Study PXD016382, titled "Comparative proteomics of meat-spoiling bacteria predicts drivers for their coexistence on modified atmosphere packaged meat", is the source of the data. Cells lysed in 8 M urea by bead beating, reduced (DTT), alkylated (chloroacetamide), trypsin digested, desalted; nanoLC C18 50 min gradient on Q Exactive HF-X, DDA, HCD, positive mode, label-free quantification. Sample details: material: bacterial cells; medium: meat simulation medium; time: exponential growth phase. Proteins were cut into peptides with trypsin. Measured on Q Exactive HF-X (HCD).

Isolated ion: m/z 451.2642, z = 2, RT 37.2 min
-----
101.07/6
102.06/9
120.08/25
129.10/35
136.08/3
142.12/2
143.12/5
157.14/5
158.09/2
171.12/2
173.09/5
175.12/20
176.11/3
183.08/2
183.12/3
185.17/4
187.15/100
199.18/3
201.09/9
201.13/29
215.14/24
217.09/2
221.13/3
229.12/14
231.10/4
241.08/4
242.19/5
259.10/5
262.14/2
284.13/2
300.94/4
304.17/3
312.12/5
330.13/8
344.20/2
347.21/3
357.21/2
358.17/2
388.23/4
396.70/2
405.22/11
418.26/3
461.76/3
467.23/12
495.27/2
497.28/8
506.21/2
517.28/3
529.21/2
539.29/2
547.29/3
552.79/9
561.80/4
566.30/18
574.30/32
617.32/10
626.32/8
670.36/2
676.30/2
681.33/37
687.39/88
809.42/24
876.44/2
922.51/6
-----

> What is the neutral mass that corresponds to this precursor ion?
900.514 Da. Working: subtract the proton mass 1.00728 from the m/z, then multiply by 2.

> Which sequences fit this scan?
1. TILGENVR: 0.98

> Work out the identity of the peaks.
mz,ion
175.12,y1 +R
388.23,y3 +NV
517.28,y4 +E
574.30,y5 +G
687.39,y6 +L
344.20,y6++
215.14,b2 +TI
158.09,y1-NH3
670.36,y6-NH3
187.15,a2
143.12,internal LG-CO
171.12,internal LG
102.06,immonium E
Another precursor seems to contribute: VEEALKDVYER [z=3] - b2 229.12, y2 304.17, b3 358.17, y3 467.23, y4 566.30, y5 681.33, y6 809.42, y7 922.51